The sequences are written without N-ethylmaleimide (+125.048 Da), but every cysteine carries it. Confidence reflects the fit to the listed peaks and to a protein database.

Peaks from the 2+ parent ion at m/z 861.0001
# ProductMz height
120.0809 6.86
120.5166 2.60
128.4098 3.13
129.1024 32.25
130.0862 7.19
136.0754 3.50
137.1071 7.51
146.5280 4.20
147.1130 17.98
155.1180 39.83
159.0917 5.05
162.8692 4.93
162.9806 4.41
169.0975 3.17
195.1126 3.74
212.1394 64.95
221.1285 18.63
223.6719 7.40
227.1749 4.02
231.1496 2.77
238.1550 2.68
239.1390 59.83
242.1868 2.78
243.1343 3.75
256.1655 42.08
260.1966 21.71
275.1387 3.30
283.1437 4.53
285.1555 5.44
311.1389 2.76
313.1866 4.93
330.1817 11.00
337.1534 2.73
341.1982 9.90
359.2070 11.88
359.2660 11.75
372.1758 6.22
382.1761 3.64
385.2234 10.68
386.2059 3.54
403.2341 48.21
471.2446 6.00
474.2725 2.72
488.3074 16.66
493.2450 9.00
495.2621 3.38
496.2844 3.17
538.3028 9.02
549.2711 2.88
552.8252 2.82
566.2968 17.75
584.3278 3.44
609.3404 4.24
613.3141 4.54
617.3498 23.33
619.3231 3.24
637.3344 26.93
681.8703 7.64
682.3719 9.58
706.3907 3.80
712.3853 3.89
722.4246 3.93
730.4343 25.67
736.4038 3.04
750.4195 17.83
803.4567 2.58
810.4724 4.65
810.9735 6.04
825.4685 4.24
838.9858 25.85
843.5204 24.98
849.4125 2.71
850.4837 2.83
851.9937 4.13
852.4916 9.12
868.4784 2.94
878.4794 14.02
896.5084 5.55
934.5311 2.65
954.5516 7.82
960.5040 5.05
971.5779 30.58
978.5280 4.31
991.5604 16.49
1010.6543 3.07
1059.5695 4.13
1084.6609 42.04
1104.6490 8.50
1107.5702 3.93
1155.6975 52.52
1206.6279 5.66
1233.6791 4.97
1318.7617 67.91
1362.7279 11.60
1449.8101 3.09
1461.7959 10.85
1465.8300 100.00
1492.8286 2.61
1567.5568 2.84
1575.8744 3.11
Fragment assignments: 147.1130 y1 +K; 260.1966 y2 +I; 359.2660 y3 +V; 488.3074 y4 +E; 617.3498 y5 +E; 730.4343 y6 +L; 843.5204 y7 +I; 971.5779 y8 +Q; 1084.6609 y9 +L; 1155.6975 y10 +A; 1318.7617 y11 +Y; 1465.8300 y12 +F; 256.1655 b2 +[+26.0157]-TK; 403.2341 b3 +F; 566.2968 b4 +Y; 637.3344 b5 +A; 750.4195 b6 +L; 878.4794 b7 +Q; 991.5604 b8 +I; 496.2844 b8++; 1104.6490 b9 +L; 552.8252 b9++; 1233.6791 b10 +E; 1362.7279 b11 +E; 681.8703 b11++; 1461.7959 b12 +V; 129.1024 y1-H2O; 130.0862 y1-NH3; 242.1868 y2-H2O; 954.5516 y8-NH3; 238.1550 b2-H2O; 239.1390 b2-NH3; 385.2234 b3-H2O; 386.2059 b3-NH3; 549.2711 b4-NH3; 619.3231 b5-H2O; 538.3028 a4; 609.3404 a5; 722.4246 a6; 850.4837 a7; 851.9937 p-H2O++; 852.4916 p-NH3++; 227.1749 internal IL; 243.1343 internal LE; 283.1437 internal FY-CO; 311.1389 internal FY; 313.1866 internal ALQ; 372.1758 internal LEE; 382.1761 internal FYA; 471.2446 internal LEEV; 495.2621 internal FYAL; 120.0809 imm F; 136.0754 imm Y; 682.3719 b11++ M+1
Putative peptide: [+26.0157]-TKFYALQILEEVIK, 0.75 / something unlisted, 0.25
Precursor neutral mass: 1719.986 Da

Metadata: Sample organism: Drosophila melanogaster. Recorded for this sample: strain: S2R+; material: cells; genotype: control knockdown (lacZ dsRNA). The protease here was trypsin. Measured on Q Exactive Plus (HCD).